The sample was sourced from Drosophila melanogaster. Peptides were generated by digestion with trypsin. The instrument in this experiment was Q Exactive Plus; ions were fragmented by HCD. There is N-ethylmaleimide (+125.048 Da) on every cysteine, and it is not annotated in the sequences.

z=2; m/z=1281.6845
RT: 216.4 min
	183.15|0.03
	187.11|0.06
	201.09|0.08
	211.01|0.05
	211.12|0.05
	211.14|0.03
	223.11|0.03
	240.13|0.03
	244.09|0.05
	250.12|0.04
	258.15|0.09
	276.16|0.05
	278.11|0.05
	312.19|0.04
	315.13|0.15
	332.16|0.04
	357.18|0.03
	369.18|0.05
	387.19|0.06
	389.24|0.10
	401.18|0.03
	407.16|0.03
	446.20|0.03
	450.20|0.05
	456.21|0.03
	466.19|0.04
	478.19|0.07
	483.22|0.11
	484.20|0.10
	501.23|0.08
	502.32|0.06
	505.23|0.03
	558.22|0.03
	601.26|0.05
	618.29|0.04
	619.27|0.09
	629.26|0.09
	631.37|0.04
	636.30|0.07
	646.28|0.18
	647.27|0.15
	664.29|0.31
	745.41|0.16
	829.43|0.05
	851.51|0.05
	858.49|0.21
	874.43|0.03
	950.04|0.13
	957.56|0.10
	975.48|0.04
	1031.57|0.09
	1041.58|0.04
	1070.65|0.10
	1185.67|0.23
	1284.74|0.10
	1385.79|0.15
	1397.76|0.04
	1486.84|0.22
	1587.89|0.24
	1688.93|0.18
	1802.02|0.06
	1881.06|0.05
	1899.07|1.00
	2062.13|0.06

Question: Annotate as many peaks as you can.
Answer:
276.16  y2
389.24  y3
502.32  y4
631.37  y5
745.41  y6
858.49  y7
957.56  y8
1070.65  y9
1185.67  y10
1284.74  y11
1385.79  y12
1486.84  y13
1587.89  y14
1688.93  y15
1802.02  y16
1899.07  y17
950.04  y17^2
2062.13  y18
1031.57  y18^2
187.11  b2
258.15  b3
387.19  b4
501.23  b5
664.29  b6
874.43  b8
975.48  b9
1881.06  y17-H2O
240.13  b3-H2O
369.18  b4-H2O
483.22  b5-H2O
484.20  b5-NH3
646.28  b6-H2O
647.27  b6-NH3
636.30  a6
183.15  internal PL-CO
201.09  internal AE
211.14  internal PL
244.09  internal EN
250.12  internal NY-CO
278.11  internal NY
312.19  internal PLT
315.13  internal AEN
357.18  internal INE
407.16  internal ENY
478.19  internal AENY

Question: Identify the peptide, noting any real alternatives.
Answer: SVAENYPLTTTTVDLVINEIIEK
Posterior probability: 99%

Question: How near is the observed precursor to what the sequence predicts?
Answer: Computed m/z 1281.6811, giving +2.7 ppm error.

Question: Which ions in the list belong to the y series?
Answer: y2, y3, y4, y5, y6, y7, y8, y9, y10, y11, y12, y13, y14, y15, y16, y17 and y18.

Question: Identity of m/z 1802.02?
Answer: The ion y16 gives the peak at m/z 1802.02; it corresponds to the last 16 residues (LTTTTVDLVINEIIEK), charge 1+.

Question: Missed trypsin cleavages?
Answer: None were missed.